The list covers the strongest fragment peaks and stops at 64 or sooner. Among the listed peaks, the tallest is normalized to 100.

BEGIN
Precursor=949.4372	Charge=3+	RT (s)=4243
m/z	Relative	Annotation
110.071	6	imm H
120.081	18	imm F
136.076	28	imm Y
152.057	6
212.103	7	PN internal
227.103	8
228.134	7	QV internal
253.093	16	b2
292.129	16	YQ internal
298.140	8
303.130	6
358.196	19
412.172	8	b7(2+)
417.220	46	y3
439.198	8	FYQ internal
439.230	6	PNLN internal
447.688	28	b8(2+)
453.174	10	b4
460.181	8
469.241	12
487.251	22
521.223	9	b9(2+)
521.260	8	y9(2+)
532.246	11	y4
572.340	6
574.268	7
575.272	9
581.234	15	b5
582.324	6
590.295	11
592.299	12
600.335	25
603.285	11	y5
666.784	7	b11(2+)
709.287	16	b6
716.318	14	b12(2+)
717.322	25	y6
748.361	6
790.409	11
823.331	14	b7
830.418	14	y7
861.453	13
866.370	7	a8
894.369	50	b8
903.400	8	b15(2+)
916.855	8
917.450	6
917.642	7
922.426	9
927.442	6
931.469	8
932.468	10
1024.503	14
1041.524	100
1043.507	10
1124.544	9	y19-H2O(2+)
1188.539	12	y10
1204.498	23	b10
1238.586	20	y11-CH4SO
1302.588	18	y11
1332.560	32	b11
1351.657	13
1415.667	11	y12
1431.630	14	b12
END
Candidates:
1. HDEAQQNAFYQVLNM(ox)PNLNADQRN - 0.99
Calculated mass: 2845.2838 Da
Mass error: +2.1 ppm
Matched intensity: 59%
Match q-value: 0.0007
From protein: Immunoglobulin G-binding protein A (spa, P38507)
Position in protein: 39-62
Precursor neutral mass: 2845.290 Da

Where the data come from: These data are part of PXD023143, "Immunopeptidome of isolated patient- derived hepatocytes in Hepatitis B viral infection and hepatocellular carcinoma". The sample comes from Homo sapiens. Experimental condition: extract: HLA-I bound peptides (immunoprecipitation). The samples were not digested with a protease. Acquired on Orbitrap Fusion Lumos with HCD.